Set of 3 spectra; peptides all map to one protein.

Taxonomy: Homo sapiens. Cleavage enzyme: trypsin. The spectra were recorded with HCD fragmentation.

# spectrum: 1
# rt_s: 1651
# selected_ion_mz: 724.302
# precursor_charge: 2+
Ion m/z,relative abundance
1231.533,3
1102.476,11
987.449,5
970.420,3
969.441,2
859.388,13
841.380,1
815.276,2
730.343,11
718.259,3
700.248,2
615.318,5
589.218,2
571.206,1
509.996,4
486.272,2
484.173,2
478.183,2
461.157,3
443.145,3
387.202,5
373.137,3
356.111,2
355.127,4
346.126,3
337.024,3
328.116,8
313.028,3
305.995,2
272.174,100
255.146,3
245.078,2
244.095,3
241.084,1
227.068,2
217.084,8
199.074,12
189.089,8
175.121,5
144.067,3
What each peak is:
175.121: y1
272.174: y2
387.202: y3
486.272: y4
615.318: y5
730.343: y6
859.388: y7
987.449: y8
1102.476: y9
217.084: b2
346.126: b3
461.157: b4
589.218: b5
718.259: b6
255.146: y2-NH3
841.380: y7-H2O
969.441: y8-H2O
970.420: y8-NH3
199.074: b2-H2O
328.116: b3-H2O
443.145: b4-H2O
571.206: b5-H2O
700.248: b6-H2O
815.276: b7-H2O
189.089: a2
227.068: ED-H2O internal
244.095: DQ internal
245.078: ED internal
355.127: EDQ-H2O internal
373.137: EDQ internal
Best hit: DTEDQEDQ(+0.98)VDPR
Confidence in the match: 99%
Other contenders: -

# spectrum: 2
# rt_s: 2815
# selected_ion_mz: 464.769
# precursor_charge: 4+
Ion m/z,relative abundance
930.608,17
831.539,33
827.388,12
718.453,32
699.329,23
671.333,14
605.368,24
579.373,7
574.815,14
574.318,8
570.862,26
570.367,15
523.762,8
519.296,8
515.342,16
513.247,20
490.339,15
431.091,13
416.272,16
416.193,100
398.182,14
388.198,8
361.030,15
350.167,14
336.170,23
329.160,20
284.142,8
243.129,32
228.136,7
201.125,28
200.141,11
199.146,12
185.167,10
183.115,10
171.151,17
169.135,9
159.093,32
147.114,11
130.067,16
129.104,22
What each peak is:
147.114: y1
490.339: y4
605.368: y5
718.453: y6
831.539: y7
416.272: y7++
930.608: y8
515.342: y9++
579.373: y10++
329.160: b3
416.193: b4
513.247: b5
699.329: b6
350.167: b6++
827.388: b7
129.104: y1-H2O
570.367: y10-H2O++
570.862: y10-NH3++
398.182: b4-H2O
388.198: a4
671.333: a6
171.151: VV-CO internal
199.146: VV internal
200.141: QV-CO internal
228.136: QV internal
284.142: PW internal
159.093: imm W
Best hit: RGDSPWQVVLLDSKKK
Confidence in the match: 99%
Other contenders: -

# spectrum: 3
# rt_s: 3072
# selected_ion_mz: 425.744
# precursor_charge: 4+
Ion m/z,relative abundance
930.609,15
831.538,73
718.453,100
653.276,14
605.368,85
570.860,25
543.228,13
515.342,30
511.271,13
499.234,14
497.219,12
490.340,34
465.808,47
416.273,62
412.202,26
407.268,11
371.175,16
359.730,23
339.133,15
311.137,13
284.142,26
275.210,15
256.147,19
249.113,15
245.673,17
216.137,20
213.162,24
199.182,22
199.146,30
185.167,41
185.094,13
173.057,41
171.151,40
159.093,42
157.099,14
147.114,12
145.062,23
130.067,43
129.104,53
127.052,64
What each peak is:
147.114: y1
275.210: y2
490.340: y4
245.673: y4++
605.368: y5
718.453: y6
359.730: y6++
831.538: y7
416.273: y7++
930.609: y8
465.808: y8++
515.342: y9++
173.057: b2
543.228: b5
129.104: y1-H2O
407.268: y7-H2O++
570.860: y10-NH3++
339.133: b4-H2O
653.276: b6-H2O
145.062: a2
157.099: SP-CO internal
171.151: VV-CO internal
185.094: SP internal
185.167: VL-CO internal
199.146: VV internal
213.162: VL internal
216.137: SK internal
256.147: PW-CO internal
284.142: PW internal
371.175: SPW internal
412.202: PWQ internal
499.234: SPWQ internal
511.271: PWQV internal
159.093: imm W
Best hit: GDSPWQVVLLDSKKK
Confidence in the match: 99%
Other contenders: -

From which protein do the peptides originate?
Vitamin K-dependent protein C (PROC, P04070).

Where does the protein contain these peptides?
DTEDQEDQVDPR (200-211), RGDSPWQVVLLDSKKK (220-235), GDSPWQVVLLDSKKK (221-235).

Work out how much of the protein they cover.
6% coverage, from 28 of 461 residues.